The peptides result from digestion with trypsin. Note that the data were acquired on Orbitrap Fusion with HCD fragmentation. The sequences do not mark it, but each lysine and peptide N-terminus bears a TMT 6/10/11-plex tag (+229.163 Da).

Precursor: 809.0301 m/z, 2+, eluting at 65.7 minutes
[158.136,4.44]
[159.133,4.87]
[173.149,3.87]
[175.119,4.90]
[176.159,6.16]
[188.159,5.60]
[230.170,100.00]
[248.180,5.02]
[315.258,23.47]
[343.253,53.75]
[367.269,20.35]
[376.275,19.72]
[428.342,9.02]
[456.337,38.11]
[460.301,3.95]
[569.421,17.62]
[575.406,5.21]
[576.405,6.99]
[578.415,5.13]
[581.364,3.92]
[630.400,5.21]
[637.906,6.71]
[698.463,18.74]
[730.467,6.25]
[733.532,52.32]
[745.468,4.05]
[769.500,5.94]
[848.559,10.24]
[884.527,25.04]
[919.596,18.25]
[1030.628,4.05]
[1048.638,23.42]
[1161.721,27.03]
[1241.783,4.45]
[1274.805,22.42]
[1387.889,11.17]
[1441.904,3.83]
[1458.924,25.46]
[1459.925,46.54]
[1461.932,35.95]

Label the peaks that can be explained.
376.28,y1
733.53,y2
848.56,y3
919.60,y4
460.30,y4^2+
1048.64,y5
1161.72,y6
581.36,y6^2+
1274.81,y7
637.91,y7^2+
343.25,b1
456.34,b2
569.42,b3
698.46,b4
769.50,b5
884.53,b6
1241.78,b7
1030.63,y5-H2O
315.26,a1
428.34,a2
230.17,cleaved tag

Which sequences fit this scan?
1. LIIEADKK (almost certain, 99%)

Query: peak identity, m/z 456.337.
Ion b2 is the peak at m/z 456.337: the first 2 residues (LI), charge 1+.

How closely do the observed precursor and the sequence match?
The error is -1.5 ppm, given a calculated m/z of 809.0313.